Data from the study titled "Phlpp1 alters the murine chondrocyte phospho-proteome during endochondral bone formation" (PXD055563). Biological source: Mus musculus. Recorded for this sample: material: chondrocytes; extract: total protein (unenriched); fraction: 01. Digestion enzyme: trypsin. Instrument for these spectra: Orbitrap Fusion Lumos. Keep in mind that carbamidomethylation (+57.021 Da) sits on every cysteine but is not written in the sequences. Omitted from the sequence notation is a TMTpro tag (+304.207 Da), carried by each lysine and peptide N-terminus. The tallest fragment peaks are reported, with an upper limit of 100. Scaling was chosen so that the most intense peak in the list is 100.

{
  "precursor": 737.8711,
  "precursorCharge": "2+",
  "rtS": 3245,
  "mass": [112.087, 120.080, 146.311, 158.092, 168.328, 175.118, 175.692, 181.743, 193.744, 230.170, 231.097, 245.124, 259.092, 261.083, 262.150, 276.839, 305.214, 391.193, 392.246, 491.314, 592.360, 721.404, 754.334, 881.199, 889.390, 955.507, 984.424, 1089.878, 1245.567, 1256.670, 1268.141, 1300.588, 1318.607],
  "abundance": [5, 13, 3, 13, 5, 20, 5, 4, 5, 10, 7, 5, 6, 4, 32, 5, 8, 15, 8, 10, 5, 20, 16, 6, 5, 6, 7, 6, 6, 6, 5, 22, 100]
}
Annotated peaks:
mz,ion
175.118,y(1)
262.150,y(2)
391.193,y(3)
754.334,y(6)
984.424,y(8)
392.246,b(1)
491.314,b(2)
592.360,b(3)
721.404,b(4)
955.507,b(6)
158.092,y(1)-NH3
245.124,y(2)-NH3
231.097,internal TE
259.092,internal EE
112.087,imm(R-NH3)
120.080,imm(F)
305.214,cleaved tag
Proposed sequence: SVTEFSEESR
Estimated confidence: secure
Chemical formula: C56[13C]7H100N14[15N]2O24
Mass error: +0.3 ppm
Explained intensity: 50%
Bond coverage: 8 of 9
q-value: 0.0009
Protein: Serine/threonine-protein kinase RIO2 (Riok2, Q9CQS5)
Position in protein: 412-421
Species: Mus musculus
Precursor neutral mass: 1473.728 Da